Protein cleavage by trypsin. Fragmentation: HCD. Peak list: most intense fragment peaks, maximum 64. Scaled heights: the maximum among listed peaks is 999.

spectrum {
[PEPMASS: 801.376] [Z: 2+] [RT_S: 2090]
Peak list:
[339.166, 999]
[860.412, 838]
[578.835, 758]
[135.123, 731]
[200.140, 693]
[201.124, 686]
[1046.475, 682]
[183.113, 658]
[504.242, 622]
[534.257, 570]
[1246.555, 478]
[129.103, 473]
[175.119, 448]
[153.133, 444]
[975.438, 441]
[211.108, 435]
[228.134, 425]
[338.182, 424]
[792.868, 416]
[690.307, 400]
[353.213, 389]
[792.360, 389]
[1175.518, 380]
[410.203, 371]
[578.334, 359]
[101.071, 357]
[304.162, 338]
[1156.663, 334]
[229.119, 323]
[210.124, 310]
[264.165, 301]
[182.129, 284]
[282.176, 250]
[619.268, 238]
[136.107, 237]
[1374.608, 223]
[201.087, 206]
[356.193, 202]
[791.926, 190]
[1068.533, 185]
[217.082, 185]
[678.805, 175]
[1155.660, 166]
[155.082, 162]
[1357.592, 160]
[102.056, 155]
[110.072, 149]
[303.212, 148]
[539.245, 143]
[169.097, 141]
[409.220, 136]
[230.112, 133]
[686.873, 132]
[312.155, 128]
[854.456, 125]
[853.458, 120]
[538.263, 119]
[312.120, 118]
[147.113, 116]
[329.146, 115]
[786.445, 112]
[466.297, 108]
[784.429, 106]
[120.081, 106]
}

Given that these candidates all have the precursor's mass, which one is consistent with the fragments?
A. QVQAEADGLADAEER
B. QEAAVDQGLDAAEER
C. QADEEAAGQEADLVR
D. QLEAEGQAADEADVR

A - QVQAEADGLADAEER. Matches (b and y ions) = 13 for A, 6 for B, 1 for C and 1 for D.

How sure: secure
Annotated peaks:
175.119,y1
304.162,y2
504.242,y4
619.268,y5
690.307,y6
860.412,y8
975.438,y9
1046.475,y10
1175.518,y11
1246.555,y12
1374.608,y13
228.134,b2
356.193,b3
1357.592,y13-17
678.805,y13-18^2
210.124,b2-18
211.108,b2-17
338.182,b3-18
339.166,b3-17
409.220,b4-18
410.203,b4-17
538.263,b5-18
539.245,b5-17
101.071,a1
200.140,a2
792.868,prec-17^2
201.087,int. AE
329.146,int. QAE
102.056,imm E